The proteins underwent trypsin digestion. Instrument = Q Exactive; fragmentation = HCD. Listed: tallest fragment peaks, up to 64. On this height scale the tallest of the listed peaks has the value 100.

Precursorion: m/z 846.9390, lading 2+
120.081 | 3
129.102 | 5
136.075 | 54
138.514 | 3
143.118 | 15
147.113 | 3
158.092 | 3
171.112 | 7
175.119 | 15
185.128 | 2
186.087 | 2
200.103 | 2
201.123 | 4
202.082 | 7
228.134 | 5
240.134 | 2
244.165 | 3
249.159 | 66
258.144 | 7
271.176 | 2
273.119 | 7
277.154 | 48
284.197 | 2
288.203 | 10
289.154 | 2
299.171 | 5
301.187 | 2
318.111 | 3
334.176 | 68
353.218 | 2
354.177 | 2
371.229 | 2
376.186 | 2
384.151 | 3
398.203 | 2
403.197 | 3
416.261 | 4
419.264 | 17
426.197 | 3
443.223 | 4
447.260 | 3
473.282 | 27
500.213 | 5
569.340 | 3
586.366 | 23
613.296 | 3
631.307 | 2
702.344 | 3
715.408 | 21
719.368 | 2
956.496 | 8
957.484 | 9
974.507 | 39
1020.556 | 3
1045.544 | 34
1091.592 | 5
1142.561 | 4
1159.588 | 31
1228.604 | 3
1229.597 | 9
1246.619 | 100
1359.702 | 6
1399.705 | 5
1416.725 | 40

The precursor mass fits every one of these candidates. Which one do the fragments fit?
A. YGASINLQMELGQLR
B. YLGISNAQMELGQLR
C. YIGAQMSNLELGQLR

YLGISNAQMELGQLR, option B.

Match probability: 99%
Matched peaks: 136.075 -> Imm-Y | 143.118 -> LG-CO internal | 158.092 -> y1-NH3 | 171.112 -> LG internal | 175.119 -> y1 | 186.087 -> NA internal | 200.103 -> AQ internal | 201.123 -> IS internal | 202.082 -> SN internal | 240.134 -> GIS-H2O internal | 249.159 -> a2 | 258.144 -> GIS internal | 271.176 -> y2-NH3 | 273.119 -> SNA internal | 277.154 -> b2 | 284.197 -> LGI internal | 288.203 -> y2 | 299.171 -> LGQ internal | 334.176 -> b3 | 371.229 -> LGIS internal | 416.261 -> y3 | 419.264 -> a4 | 447.260 -> b4 | 473.282 -> y4 | 569.340 -> y5-NH3 | 586.366 -> y5 | 631.307 -> b6-NH3 | 702.344 -> b7-NH3 | 715.408 -> y6 | 719.368 -> b7 | 956.496 -> y8-H2O | 957.484 -> y8-NH3 | 974.507 -> y8 | 1045.544 -> y9 | 1142.561 -> y10-NH3 | 1159.588 -> y10 | 1228.604 -> y11-H2O | 1229.597 -> y11-NH3 | 1246.619 -> y11 | 1359.702 -> y12 | 1399.705 -> y13-NH3 | 1416.725 -> y13